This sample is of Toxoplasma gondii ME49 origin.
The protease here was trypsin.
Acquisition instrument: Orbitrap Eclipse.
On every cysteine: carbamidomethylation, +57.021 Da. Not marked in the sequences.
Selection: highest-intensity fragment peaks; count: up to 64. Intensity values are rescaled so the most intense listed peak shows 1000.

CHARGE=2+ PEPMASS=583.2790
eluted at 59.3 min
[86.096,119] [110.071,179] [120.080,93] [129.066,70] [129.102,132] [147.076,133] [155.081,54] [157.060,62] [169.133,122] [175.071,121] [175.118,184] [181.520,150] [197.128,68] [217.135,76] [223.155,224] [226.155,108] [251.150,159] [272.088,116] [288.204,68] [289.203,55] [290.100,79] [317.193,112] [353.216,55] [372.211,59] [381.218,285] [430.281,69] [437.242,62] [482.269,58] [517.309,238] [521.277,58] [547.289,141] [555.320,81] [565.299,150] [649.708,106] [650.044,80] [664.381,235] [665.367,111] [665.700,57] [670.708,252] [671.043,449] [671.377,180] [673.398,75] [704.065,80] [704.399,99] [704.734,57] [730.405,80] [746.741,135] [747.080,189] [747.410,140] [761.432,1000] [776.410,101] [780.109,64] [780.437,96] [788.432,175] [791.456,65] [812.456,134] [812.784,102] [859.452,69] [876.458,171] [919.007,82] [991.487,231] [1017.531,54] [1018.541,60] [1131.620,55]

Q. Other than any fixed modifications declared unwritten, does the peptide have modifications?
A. None.

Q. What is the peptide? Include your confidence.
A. SSDDPFSLAAR
Reliability: very strong
Other contenders: none

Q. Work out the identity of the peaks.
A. 175.118 is y1, 317.193 is y3, 430.281 is y4, 517.309 is y5, 664.381 is y6, 761.432 is y7, 381.218 is y7(2+), 876.458 is y8, 991.487 is y9, 175.071 is b2, 290.100 is b3, 372.211 is y7-H2O(2+), 157.060 is b2-H2O, 272.088 is b3-H2O, 147.076 is a2, 86.096 is L/I immonium, 120.080 is F immonium

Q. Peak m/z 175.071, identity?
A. m/z 175.071 represents b2, namely the first 2 residues (SS), charge 1+.

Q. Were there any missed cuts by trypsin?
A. Zero.

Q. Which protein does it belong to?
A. Uncharacterized protein (TGME49_209490, S8F8V2), residues 211 to 221.

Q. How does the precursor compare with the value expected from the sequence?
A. The error is +2.0 ppm, given a calculated m/z of 583.2778.